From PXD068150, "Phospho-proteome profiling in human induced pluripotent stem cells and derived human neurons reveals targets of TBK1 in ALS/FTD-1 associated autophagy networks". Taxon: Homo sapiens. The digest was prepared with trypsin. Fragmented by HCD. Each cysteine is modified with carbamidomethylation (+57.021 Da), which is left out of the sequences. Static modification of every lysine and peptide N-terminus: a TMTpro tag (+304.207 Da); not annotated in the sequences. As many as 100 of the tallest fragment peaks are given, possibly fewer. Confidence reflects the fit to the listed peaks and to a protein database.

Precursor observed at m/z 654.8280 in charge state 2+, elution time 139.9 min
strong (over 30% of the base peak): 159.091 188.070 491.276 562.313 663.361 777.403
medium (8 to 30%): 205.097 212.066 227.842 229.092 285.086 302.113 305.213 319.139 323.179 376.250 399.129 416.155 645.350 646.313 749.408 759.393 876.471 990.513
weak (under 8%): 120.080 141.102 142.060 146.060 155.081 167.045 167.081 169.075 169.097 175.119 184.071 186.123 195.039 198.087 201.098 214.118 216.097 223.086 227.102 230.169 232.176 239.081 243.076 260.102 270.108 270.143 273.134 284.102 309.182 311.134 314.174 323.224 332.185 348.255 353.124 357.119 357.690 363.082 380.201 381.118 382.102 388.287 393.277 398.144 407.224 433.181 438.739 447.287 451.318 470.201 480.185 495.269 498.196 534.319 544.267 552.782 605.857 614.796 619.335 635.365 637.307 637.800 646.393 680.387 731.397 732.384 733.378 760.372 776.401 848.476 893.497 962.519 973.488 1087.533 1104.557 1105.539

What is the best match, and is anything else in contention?
1) ADATNVNNW: secure, 99%

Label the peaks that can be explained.
159.091 immonium W
186.123 int. NV-CO
198.087 int. TN-H2O
201.098 int. NN-CO
205.097 y1+
214.118 int. NV
216.097 int. TN
229.092 int. NN
302.113 y2-NH3+
305.213 intact tag
319.139 y2+
348.255 a1+
376.250 b1+
416.155 y3-NH3+
433.181 y3+
491.276 b2+
534.319 a3+
562.313 b3+
635.365 a4+
645.350 b4-H2O+
646.313 p-NH3++
663.361 b4+
749.408 a5+
759.393 b5-H2O+
760.372 b5-NH3+
777.403 b5+
848.476 a6+
876.471 b6+
962.519 a7+
973.488 b7-NH3+
990.513 b7+
1087.533 b8-NH3+
1104.557 b8+

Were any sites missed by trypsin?
There are none.